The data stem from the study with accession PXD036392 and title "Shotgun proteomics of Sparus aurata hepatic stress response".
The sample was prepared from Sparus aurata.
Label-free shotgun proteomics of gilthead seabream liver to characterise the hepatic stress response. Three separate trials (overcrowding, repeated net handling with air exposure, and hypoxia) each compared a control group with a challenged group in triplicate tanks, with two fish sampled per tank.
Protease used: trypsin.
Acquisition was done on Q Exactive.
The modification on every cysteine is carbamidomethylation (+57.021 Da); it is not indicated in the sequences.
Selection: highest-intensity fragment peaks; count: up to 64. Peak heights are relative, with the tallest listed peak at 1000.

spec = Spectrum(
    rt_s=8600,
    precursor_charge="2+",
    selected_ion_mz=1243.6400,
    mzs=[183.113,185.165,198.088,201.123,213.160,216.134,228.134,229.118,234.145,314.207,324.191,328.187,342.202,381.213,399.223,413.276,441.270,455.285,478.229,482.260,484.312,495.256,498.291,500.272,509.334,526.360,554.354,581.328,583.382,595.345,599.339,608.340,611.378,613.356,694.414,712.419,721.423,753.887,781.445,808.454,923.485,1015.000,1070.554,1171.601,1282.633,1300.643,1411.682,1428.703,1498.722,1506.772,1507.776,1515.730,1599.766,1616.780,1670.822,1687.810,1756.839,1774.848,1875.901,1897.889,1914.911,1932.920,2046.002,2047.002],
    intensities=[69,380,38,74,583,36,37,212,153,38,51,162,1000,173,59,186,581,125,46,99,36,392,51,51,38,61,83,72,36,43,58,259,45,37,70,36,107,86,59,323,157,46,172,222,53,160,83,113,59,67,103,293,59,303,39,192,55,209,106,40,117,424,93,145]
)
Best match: LVEVIGTSATSQETFDSLLNFSK [near certain, 99%]
PTMs: none; Calculated mass: 2485.2588 Da; Explained intensity: 89%; Bond coverage: 20 of 22; Source protein: 3-hydroxyacyl-CoA dehydrogenase (HADH, A0A671WSK9); Residues: 175-197; Organism: Sparus aurata
Annotation:
183.113  int. SL-H2O
185.165  a2
201.123  int. SL
213.160  b2
216.134  y2-H2O
228.134  int. LN
229.118  int. VE
234.145  y2
314.207  a3
324.191  b3-H2O
328.187  int. VEV
342.202  b3
381.213  y3
399.223  int. EVIG
413.276  a4
441.270  b4
478.229  y4-NH3
495.256  y4
526.360  a5
554.354  b5
583.382  a6
608.340  y5
611.378  b6
694.414  b7-H2O
712.419  b7
721.423  y6
781.445  b8-H2O
808.454  y7
923.485  y8
1015.000  y19-NH3++
1070.554  y9
1171.601  y10
1282.633  y11-H2O
1300.643  y11
1411.682  y12-NH3
1428.703  y12
1515.730  y13
1599.766  y14-NH3
1616.780  y14
1687.810  y15
1756.839  y16-H2O
1774.848  y16
1875.901  y17
1914.911  y18-H2O
1932.920  y18
2046.002  y19
2047.002  y19 M+1